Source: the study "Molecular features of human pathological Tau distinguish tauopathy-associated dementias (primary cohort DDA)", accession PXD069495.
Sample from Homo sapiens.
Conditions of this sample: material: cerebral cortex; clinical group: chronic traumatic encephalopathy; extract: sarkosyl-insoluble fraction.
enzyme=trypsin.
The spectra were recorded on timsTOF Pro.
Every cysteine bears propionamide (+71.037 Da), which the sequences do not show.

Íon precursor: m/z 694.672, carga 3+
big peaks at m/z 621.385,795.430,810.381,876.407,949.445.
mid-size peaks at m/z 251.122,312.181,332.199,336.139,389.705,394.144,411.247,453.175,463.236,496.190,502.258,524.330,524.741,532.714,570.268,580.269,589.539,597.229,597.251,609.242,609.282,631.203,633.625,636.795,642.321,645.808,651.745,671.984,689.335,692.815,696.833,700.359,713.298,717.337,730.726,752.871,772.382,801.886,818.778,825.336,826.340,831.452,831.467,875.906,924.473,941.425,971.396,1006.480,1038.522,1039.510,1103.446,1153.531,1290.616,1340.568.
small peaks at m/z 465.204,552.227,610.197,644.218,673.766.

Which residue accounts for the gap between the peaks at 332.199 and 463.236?
The spacing of 131.037 matches methionine (M), whose residue mass is 131.040.

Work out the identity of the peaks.
y2 +HR (312.181), y3 +V (411.247), y4 +I (524.330), y5 +P (621.385), y6 +C (795.430), y7 +E (924.473), y8 +N (1038.522), y9 +D (1153.531), y10 +H (1290.616), y10++ (645.808), y12++ +IT (752.871), y13++ +D (810.381), y14++ +M (875.906), y15++ +F (949.445), b3 +ALF (332.199), b4 +M (463.236), y6-NH3++ (389.705), y10-H2O++ (636.795), y13-NH3++ (801.886), internal-FMD (394.144), y14++ 13C (876.407)

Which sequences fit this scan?
ALFMDITHDNECPIVHR (very strong, 99%)

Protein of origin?
Glycogen debranching enzyme (AGL, P35573), residues 619 to 635.

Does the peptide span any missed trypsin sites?
There are none.

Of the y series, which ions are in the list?
y2, y3, y4, y5, y6, y7, y8, y9, y10, y12, y13, y14 and y15.

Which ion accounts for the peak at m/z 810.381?
The peak at m/z 810.381 is y13++: the last 13 residues (DITHDNECPIVHR), charge 2+.